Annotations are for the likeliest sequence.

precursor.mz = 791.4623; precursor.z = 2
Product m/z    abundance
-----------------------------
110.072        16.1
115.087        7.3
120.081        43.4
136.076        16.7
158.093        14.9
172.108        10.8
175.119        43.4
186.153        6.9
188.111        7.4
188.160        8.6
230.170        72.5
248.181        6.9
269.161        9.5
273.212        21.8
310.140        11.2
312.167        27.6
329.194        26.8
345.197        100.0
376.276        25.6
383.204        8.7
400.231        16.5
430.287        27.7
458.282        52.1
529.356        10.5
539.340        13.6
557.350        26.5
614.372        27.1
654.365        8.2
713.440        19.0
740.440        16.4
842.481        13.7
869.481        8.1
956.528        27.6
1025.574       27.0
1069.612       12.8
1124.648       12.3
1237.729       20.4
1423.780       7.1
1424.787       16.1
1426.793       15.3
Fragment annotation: {"175.119": "y1+ +R", "329.194": "y3+ +PG", "400.231": "y4+ +A", "740.440": "y7+ +NLI", "869.481": "y8+ +E", "1025.574": "y10+ +GV", "1124.648": "y11+ +V", "1237.729": "y12+ +L", "345.197": "b1+ +[TMT6plex]-D", "458.282": "b2+ +L", "557.350": "b3+ +V", "614.372": "b4+ +G", "713.440": "b5+ +V", "842.481": "b6+ +E", "956.528": "b7+ +N", "1069.612": "b8+ +L", "158.093": "y1-NH3+", "312.167": "y3-NH3+", "383.204": "y4-NH3+", "539.340": "b3-H2O+", "430.287": "a2+", "529.356": "a3+", "230.170": "tag ion"}
Plausible peptides:
1. [TMT6plex]-DLVGVENLIAPGR - 99%
Modifications: a TMT 6/10/11-plex tag on the N-terminus | Elemental formula: C67[13C]4H121N18[15N]O21 | Bond coverage: 11 of 12 | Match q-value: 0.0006 | Source protein: FERM, ARHGEF and pleckstrin domain-containing protein 2 (Farp2, Q91VS8) | Protein's organism: Mus musculus | Measured neutral mass: 1580.910 Da | Stretches of unproven order: P11-G12

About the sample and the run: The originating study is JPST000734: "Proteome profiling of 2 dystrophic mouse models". Taxonomy: Mus musculus. Experimental condition: strain: C57BL/6 background; material: tibialis anterior muscle; health: mixed: healthy and Duchenne muscular dystrophy models; time: 80 weeks of age; multiplexed genotypes: wild type, mdx, mdx52 (3 mice each); fraction: IEF fraction 32. Digestion enzyme: trypsin. Instrument = Q Exactive; fragmentation = HCD.